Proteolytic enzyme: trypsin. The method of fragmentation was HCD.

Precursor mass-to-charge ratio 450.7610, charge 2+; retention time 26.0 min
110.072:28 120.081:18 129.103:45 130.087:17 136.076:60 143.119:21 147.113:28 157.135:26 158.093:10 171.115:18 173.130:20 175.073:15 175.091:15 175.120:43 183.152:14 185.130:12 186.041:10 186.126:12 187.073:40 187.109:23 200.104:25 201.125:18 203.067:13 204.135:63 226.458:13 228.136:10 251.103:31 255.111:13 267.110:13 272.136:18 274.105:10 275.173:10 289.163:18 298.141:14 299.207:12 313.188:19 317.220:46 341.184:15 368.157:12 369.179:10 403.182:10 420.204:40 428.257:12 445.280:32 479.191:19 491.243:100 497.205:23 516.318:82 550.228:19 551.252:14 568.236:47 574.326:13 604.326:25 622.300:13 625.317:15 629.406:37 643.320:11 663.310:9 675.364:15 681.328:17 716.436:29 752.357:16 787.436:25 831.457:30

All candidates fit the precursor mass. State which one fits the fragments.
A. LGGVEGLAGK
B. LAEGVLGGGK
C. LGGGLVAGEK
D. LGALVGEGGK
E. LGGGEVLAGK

Answer: A, LGGVEGLAGK. Totals of matched b and y ions: 8 for A, 4 for B, 4 for C, 4 for D and 6 for E.

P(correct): 99%
Ions assigned: 147.113: y1, 204.135: y2, 275.173: y3, 445.280: y5, 574.326: y6, 787.436: y9, 171.115: b2, 228.136: b3, 129.103: y1-H2O, 130.087: y1-NH3, 186.126: y2-H2O, 187.109: y2-NH3, 428.257: y5-NH3, 143.119: a2